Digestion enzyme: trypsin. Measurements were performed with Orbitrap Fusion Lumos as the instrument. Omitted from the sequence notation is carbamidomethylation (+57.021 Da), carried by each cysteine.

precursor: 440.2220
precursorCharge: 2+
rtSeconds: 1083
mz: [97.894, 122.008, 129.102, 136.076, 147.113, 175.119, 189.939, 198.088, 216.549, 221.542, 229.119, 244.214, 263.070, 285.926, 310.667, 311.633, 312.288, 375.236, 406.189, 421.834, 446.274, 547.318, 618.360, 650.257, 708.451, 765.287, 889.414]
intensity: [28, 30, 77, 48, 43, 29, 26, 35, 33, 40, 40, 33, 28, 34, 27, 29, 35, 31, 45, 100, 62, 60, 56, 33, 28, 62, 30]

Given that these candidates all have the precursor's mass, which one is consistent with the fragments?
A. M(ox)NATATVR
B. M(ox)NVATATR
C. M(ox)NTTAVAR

Select A (M(ox)NATATVR).

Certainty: high, 99%
Fragment assignments:
y(4): 446.274
y(5): 547.318
y(6): 618.360
b(2)-CH4SO: 198.088
y(3): 375.236
y(1): 175.119